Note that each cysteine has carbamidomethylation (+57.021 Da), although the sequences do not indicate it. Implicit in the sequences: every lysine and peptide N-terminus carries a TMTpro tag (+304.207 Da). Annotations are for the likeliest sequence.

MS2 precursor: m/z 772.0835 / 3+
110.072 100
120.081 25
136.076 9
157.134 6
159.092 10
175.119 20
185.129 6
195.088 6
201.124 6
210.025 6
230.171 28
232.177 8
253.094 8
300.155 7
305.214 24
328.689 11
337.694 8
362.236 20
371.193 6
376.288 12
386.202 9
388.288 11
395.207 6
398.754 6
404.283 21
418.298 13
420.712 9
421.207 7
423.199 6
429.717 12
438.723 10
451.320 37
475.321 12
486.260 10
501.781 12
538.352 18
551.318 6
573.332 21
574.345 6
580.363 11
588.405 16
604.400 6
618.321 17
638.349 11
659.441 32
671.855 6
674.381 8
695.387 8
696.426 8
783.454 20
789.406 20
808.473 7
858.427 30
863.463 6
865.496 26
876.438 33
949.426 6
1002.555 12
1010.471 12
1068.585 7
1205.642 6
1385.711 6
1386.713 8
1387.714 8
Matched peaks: y1 +K at 451.32; y2 +E at 580.36; y3 +D at 695.39; y4 +L at 808.47; y5 +G at 865.50; y6 +H at 1002.56; y6^2 at 501.78; b1 +V at 404.28; b2 +M[+15.9949] at 551.32; b3 +S at 638.35; a1 at 376.29; int(HGLD) at 423.20; imm(H) at 110.07; imm(F) at 120.08; intact tag at 305.21
Assignment: VM[+15.9949]SPTESFIHGLDEK
Assignment confidence: high, 99%
Mods: oxidation on M2
Elemental formula: C90[13C]14H166N20[15N]4O32S
Theoretical neutral mass: 2313.2172 Da
Backbone bonds with an ion: 9 of 14
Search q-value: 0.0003
Protein: ATP-citrate synthase alpha chain protein 1 (ACLA-1, Q9SGY2)
Observed mass: 2313.229 Da
Stretches of unproven order: P4-I9

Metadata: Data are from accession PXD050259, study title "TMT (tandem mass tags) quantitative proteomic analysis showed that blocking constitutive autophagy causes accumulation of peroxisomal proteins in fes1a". The sample was prepared from Arabidopsis thaliana. Experimental condition: material: seedlings; medium: MS solid medium. The peptides result from digestion with trypsin. How were the spectra acquired? On Q Exactive HF, using HCD.